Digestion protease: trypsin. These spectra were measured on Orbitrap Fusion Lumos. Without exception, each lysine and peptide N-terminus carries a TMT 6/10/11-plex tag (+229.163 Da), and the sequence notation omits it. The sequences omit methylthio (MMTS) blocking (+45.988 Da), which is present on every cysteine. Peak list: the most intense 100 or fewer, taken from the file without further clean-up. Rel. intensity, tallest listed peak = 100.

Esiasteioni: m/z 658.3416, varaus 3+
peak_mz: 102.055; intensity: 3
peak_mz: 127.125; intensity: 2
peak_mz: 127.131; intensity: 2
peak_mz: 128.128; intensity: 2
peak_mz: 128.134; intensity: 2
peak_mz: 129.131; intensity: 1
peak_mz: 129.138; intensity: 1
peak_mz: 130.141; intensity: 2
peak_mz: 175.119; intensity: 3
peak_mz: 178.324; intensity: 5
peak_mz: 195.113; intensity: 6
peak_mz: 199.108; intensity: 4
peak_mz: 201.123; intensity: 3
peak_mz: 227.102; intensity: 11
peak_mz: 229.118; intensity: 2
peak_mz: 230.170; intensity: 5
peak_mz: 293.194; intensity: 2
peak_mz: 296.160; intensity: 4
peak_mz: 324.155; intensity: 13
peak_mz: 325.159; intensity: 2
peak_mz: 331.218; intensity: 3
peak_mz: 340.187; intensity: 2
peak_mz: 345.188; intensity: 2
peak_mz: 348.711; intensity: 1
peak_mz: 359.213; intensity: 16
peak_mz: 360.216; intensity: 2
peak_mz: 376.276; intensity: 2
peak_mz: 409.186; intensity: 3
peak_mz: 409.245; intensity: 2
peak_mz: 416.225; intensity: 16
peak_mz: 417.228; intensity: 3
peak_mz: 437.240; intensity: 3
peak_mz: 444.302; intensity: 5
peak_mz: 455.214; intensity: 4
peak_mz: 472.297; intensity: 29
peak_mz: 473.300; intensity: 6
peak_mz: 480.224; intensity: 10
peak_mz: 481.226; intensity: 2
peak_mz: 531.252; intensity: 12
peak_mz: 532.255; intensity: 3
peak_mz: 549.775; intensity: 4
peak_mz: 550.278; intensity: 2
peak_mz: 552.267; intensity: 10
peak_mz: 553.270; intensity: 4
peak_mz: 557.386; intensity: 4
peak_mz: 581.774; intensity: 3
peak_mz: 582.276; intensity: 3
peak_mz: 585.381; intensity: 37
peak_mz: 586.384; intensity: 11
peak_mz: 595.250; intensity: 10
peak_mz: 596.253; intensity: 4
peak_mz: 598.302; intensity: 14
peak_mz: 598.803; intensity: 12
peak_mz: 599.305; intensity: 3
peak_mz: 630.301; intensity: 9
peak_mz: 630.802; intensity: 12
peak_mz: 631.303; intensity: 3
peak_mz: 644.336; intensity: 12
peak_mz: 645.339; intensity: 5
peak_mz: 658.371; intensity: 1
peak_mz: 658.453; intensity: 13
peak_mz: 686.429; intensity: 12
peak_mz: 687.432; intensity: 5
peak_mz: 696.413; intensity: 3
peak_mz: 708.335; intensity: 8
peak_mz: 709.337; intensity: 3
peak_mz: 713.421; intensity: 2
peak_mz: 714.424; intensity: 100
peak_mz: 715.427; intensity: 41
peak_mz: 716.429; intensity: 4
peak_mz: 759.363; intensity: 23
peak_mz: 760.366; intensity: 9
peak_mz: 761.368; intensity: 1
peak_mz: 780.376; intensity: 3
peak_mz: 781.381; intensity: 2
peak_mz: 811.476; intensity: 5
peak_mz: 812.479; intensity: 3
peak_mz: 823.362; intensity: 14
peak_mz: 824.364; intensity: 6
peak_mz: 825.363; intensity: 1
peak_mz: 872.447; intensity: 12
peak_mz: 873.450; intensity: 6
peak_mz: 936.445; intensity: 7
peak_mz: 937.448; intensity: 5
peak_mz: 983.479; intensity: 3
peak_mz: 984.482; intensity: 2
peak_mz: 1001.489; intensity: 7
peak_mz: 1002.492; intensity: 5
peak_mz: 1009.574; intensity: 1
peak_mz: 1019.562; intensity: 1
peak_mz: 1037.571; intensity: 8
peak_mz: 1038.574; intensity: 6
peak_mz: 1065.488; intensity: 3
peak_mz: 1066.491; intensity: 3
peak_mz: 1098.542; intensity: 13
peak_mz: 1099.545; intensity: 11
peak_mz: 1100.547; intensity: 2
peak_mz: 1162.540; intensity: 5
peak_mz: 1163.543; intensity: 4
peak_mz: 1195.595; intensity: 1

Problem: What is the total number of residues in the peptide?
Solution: It has 15 residues.

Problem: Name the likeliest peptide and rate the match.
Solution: EILEPPEIDLDASM(+15.99)R
Estimated confidence: very high

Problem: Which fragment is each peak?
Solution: 102.06 = imm(E), 127.13 = tag reporter, 127.13 = tag reporter, 128.13 = tag reporter, 128.13 = tag reporter, 129.13 = tag reporter, 129.14 = tag reporter, 130.14 = tag reporter, 175.12 = y(1), 195.11 = PP internal, 199.11 = EP-CO internal, 201.12 = ID-CO internal, 227.10 = EP internal, 229.12 = ID internal, 230.17 = whole tag, 324.16 = EPP internal, 325.16 = EPP internal isotope, 331.22 = a(1), 340.19 = LEP internal, 345.19 = y(3)-CH4SO, 359.21 = b(1), 360.22 = b(1) isotope, 409.19 = y(3), 416.23 = y(4)-CH4SO, 417.23 = y(4)-CH4SO isotope, 437.24 = LEPP internal, 444.30 = a(2), 455.21 = PEID internal, 472.30 = b(2), 473.30 = b(2) isotope, 480.22 = y(4), 481.23 = y(4) isotope, 531.25 = y(5)-CH4SO, 532.26 = y(5)-CH4SO isotope, 549.78 = y(10)-CH4SO^2+, 550.28 = y(10)-CH4SO^2+ isotope, 552.27 = PPEID internal, 553.27 = PPEID internal isotope, 557.39 = a(3), 581.77 = y(10)^2+, 582.28 = y(10)^2+ isotope, 585.38 = b(3), 586.38 = b(3) isotope, 595.25 = y(5), 596.25 = y(5) isotope, 598.30 = y(11)-CH4SO^2+, 598.80 = y(11)-CH4SO^2+ isotope, 599.31 = y(11)-CH4SO^2+ 2nd isotope, 630.30 = y(11)^2+, 630.80 = y(11)^2+ isotope, 631.30 = y(11)^2+ 2nd isotope, 644.34 = y(6)-CH4SO, 645.34 = y(6)-CH4SO isotope, 686.43 = a(4), 687.43 = a(4) isotope, 696.41 = b(4)-H2O, 708.34 = y(6), 709.34 = y(6) isotope, 714.42 = b(4), 715.43 = b(4) isotope, 716.43 = b(4) 2nd isotope, 759.36 = y(7)-CH4SO, 760.37 = y(7)-CH4SO isotope, 761.37 = y(7)-CH4SO 2nd isotope, 811.48 = b(5), 812.48 = b(5) isotope, 823.36 = y(7), 824.36 = y(7) isotope, 825.36 = y(7) 2nd isotope, 872.45 = y(8)-CH4SO, 873.45 = y(8)-CH4SO isotope, 936.45 = y(8), 937.45 = y(8) isotope, 1001.49 = y(9)-CH4SO, 1002.49 = y(9)-CH4SO isotope, 1009.57 = a(7), 1019.56 = b(7)-H2O, 1037.57 = b(7), 1038.57 = b(7) isotope, 1065.49 = y(9), 1066.49 = y(9) isotope, 1098.54 = y(10)-CH4SO, 1099.55 = y(10)-CH4SO isotope, 1100.55 = y(10)-CH4SO 2nd isotope, 1162.54 = y(10), 1163.54 = y(10) isotope, 1195.60 = y(11)-CH4SO

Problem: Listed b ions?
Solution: b1, b2, b3, b4, b5 and b7.

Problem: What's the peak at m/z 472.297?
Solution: m/z 472.297 is assigned as b(2), that is, the first 2 residues (EI), charge 1+.

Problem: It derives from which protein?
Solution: Titin (Ttn, A2ASS6), residues 20388 to 20402.